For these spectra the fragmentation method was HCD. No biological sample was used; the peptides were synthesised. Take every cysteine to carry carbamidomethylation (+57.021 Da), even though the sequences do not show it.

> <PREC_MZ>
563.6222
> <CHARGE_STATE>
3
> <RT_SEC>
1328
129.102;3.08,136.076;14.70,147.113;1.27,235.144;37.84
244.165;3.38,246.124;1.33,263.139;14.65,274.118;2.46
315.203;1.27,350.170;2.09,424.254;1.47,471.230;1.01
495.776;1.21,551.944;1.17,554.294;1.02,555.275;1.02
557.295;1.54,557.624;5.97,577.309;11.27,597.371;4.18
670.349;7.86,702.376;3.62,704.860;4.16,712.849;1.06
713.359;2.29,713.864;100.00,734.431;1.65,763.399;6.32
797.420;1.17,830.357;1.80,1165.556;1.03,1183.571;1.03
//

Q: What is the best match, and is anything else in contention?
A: YVSWYQQHPGKAPK (99%)

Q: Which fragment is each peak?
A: [(129.102, "y_1-H2O"), (136.076, "imm. Y"), (147.113, "y_1"), (235.144, "a_2"), (244.165, "y_2"), (246.124, "int. SW-CO"), (263.139, "b_2"), (274.118, "int. SW"), (315.203, "y_3"), (350.170, "b_3"), (495.776, "y_9++"), (557.624, "precursor-H2O+++"), (577.309, "y_10++"), (597.371, "y_6"), (670.349, "y_11++"), (704.860, "y_12-H2O++"), (713.864, "y_12++"), (734.431, "y_7"), (763.399, "y_13++")]

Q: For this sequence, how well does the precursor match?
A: A theoretical m/z of 563.6230 puts the error at -1.4 ppm.